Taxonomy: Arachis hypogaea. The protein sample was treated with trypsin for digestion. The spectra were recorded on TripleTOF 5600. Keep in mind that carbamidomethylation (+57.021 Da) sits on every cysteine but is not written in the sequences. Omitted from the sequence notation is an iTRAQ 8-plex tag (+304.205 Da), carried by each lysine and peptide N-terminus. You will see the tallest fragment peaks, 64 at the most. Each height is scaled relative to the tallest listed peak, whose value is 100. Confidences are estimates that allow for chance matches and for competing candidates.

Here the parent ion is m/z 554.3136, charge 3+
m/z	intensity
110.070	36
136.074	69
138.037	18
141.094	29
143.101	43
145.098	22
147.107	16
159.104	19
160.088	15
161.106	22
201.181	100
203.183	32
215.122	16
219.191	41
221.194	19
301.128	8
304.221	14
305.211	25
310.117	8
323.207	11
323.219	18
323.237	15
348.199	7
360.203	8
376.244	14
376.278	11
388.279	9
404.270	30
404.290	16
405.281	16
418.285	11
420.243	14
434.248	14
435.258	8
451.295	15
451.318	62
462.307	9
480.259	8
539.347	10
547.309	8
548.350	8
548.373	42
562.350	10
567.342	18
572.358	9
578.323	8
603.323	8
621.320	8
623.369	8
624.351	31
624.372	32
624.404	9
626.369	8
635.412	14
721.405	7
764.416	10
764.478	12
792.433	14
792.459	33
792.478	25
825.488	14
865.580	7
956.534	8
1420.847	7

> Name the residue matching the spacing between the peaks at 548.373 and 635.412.
The gap is 87.039, which matches serine (S), residue mass 87.032.

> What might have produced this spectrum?
  VYGPAYASPK (0.90)

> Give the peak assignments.
m/z 136.074: Y immonium
m/z 451.318: y(1)
m/z 548.373: y(2)
m/z 792.459: b(5)
m/z 624.372: b(3)
m/z 567.342: b(2)
m/z 635.412: y(3)
m/z 539.347: a(2)
m/z 435.258: y(5)++
m/z 721.405: b(4)